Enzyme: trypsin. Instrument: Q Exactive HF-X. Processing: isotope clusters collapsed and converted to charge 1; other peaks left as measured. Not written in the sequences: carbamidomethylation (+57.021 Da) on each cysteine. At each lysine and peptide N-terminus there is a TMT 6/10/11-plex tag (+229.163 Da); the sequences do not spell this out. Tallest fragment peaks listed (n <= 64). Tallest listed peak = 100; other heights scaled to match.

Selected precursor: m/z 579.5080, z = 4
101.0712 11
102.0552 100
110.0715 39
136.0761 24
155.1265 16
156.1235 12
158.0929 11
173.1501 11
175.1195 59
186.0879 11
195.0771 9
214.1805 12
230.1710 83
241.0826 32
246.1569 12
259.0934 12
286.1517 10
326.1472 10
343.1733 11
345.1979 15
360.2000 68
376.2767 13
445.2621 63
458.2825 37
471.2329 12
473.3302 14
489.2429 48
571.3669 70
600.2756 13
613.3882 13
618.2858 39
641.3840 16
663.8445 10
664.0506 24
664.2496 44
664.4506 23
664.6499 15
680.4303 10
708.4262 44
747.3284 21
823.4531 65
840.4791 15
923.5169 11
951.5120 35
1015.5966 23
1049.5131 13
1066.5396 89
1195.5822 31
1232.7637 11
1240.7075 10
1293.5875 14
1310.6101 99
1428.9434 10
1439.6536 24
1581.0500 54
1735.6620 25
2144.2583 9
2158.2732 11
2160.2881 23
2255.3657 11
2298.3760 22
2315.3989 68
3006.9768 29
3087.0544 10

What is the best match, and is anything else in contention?
1) DLIHDQDEDEEEEEGQR [firm]

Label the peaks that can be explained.
101.0712 → immonium Q
102.0552 → immonium E
110.0715 → immonium H
158.0929 → y1-NH3
175.1195 → y1
186.0879 → internal-GQ
230.1710 → cleaved tag
241.0826 → internal-EE-H2O
259.0934 → internal-EE
286.1517 → y2-NH3
343.1733 → y3-NH3
345.1979 → b1
360.2000 → y3
458.2825 → b2
471.2329 → y4-H2O
489.2429 → y4
571.3669 → b3
600.2756 → y5-H2O
618.2858 → y5
680.4303 → a4
708.4262 → b4
747.3284 → y6
823.4531 → b5
923.5169 → a6
951.5120 → b6
1049.5131 → b7-NH3
1066.5396 → b7
1195.5822 → b8
1293.5875 → b9-NH3
1310.6101 → b9
1439.6536 → b10